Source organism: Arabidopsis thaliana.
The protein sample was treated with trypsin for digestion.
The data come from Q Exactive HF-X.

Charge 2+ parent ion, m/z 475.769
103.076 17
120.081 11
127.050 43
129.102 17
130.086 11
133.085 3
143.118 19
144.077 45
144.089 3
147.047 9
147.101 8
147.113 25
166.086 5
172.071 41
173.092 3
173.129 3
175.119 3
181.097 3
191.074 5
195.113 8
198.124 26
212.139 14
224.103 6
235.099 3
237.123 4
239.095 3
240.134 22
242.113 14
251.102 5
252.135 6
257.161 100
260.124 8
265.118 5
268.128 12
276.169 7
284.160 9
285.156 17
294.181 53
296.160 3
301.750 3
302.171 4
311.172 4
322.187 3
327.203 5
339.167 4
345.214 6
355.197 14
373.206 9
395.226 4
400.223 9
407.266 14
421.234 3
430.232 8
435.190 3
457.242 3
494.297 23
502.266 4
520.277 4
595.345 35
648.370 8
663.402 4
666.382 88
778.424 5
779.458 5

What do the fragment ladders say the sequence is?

Precursor m/z 475.769 at 2+ works out to 949.523 Da neutral mass.

Beginning at water plus a proton (19.018), read the y ions from the C-terminus:
y1 147.113: +128.095 = K
y2 294.181: +147.068 = F
y3 407.266: +113.085 = L/I
y4 494.297: +87.031 = S
y5 595.345: +101.048 = T
y6 666.382: +71.037 = A
Last y ion to MH+: 284.15 = perhaps Q + R (order unknown)

Starting from a proton (1.007), the b series reads from the N-terminus:
b1 172.071: +171.064 = N with the terminal +57.02
b2 285.156: +113.085 = L/I
b4 457.242: +172.086 = perhaps A + T (order unknown)

The peptide comes out as [Carbamidomethyl]-NLATSLFK, calculated mass 949.523 Da. The mass differences alone cannot distinguish L from I.

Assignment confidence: 85%
Labelled peaks: 120.08 = immonium F, 129.10 = y1-H2O, 130.09 = y1-NH3, 144.08 = a1, 147.11 = y1, 172.07 = b1, 173.09 = internal AT, 242.11 = internal ATS-H2O, 257.16 = a2, 260.12 = internal ATS, 268.13 = b2-NH3, 276.17 = y2-H2O, 284.16 = internal TSL-H2O, 285.16 = b2, 294.18 = y2, 302.17 = internal TSL, 339.17 = b3-NH3, 373.21 = internal LATS, 407.27 = y3, 457.24 = b4, 494.30 = y4, 595.35 = y5, 648.37 = y6-H2O, 666.38 = y6